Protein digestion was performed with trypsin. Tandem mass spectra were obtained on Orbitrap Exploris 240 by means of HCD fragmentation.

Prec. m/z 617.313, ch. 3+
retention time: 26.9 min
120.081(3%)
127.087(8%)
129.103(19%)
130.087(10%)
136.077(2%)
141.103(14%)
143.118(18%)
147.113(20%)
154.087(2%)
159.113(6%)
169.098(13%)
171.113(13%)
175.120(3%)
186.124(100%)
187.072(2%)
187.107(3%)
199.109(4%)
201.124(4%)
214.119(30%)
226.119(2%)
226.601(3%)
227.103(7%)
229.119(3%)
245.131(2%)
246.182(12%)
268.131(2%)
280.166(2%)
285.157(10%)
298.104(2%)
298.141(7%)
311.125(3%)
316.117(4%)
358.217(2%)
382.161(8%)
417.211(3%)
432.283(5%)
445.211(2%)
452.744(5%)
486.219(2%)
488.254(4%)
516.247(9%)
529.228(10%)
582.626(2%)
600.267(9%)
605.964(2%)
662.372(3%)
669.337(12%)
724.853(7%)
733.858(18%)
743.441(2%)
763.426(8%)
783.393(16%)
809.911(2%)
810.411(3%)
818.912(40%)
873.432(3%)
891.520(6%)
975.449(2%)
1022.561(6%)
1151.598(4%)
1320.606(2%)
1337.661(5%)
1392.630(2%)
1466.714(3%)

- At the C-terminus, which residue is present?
  Lysine, symbol K.

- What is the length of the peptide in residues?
  Its length is 17 residues.

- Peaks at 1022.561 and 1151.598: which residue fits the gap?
  Here the gap is 129.037, a match for glutamate (E) with its residue mass of 129.043.

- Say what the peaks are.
  147.113	y1 +K
246.182	y2 +V
432.283	y4 +SV
662.372	y6 +TE
763.426	y7 +T
891.520	y8 +K
1022.561	y9 +M
1151.598	y10 +E
1337.661	y12 +GE
669.337	y12++
1466.714	y13 +E
733.858	y13++
783.393	y14++ +V
818.912	y15++ +A
214.119	b2 +NV
285.157	b3 +A
129.103	y1-H2O
130.087	y1-NH3
724.853	y13-H2O++
809.911	y15-H2O++
268.131	b3-NH3
186.124	a2
143.118	int(VA-CO)
159.113	int(SV-CO)
169.098	int(SV-H2O)
171.113	int(VA)
187.072	int(EG)
187.107	int(SV)
201.124	int(VE-CO)
229.119	int(VE)
298.104	int(EGE-H2O)
316.117	int(EGE)
810.411	y15-H2O++ isotope

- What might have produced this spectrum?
  1. NVAVEGEEMKTTESVVK (99%)

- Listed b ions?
  b2 and b3.

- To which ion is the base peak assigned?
  Identity of m/z 186.124: a2 - the first 2 residues (NV), charge 1+, minus CO.